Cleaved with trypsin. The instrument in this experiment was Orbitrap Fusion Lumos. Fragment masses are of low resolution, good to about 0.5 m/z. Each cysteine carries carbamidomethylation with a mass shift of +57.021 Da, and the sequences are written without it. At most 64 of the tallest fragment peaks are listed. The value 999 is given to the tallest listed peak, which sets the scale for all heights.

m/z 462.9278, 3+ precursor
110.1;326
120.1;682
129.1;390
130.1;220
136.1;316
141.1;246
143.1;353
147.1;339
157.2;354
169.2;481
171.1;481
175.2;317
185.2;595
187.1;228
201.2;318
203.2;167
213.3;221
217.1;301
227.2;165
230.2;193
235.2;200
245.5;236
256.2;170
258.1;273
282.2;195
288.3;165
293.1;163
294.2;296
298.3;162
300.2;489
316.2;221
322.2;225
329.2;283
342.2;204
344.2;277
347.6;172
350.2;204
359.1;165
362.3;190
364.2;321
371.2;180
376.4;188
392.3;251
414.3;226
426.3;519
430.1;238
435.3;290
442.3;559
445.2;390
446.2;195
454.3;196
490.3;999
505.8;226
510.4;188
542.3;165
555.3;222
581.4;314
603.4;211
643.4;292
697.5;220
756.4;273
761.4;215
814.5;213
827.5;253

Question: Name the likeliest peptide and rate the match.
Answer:
* IAAADIAGTLPVM(ox)K	99%

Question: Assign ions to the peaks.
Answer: y1-H2O at 129.1, y1 at 147.1, a2 at 157.2, b2 at 185.2, b3 at 256.2, y2 at 294.2, b8++ at 342.2, b5 at 442.3, y4 at 490.3, b6 at 555.3, y5 at 603.4, y7 at 761.4

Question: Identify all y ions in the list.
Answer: y1, y2, y4, y5 and y7.

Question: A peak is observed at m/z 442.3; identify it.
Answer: m/z 442.3 is due to b5, that is, the first 5 residues (IAAAD), charge 1+.

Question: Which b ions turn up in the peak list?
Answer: b2, b3, b5, b6 and b8.

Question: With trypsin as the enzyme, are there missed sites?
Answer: None present.